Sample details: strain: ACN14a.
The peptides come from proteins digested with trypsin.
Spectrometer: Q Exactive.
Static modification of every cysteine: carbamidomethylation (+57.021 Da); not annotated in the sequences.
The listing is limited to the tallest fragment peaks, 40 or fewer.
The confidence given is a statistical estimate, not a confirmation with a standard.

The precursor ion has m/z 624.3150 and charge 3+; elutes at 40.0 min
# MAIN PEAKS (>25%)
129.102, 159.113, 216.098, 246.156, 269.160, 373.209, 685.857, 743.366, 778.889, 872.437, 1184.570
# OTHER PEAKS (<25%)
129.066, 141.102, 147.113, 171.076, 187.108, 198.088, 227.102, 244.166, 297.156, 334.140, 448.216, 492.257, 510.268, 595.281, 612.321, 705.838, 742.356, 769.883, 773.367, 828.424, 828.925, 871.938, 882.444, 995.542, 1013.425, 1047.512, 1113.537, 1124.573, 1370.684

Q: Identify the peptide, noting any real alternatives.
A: GASVADFVEITRDHPEK
Confidence: 0.99

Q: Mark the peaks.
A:
129.066  b2
129.102  y1-18
147.113  y1
187.108  y3^2
198.088  b3-18
216.098  b3
227.102  internal-PE
297.156  b4-18
334.140  internal-ADF
373.209  y3
492.257  y4-18
510.268  y4
612.321  y10^2
685.857  y11^2
743.366  y12^2
769.883  y13-18^2
778.889  y13^2
828.424  y14^2
828.925  y14^2 13C
871.938  y15^2
872.437  y15^2 13C
882.444  y7
1124.573  y9

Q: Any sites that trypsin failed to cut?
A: Cleavage was missed after R12, for a total of 1.

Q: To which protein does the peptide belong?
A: Large ribosomal subunit protein uL2 (rplB, Q0RRR8), residues 15 to 31.

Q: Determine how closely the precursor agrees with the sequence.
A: Against the calculated m/z of 624.3146, the error is +0.6 ppm.

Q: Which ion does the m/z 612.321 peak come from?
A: At m/z 612.321 the ion is y10^2, which denotes the last 10 residues (VEITRDHPEK), charge 2+.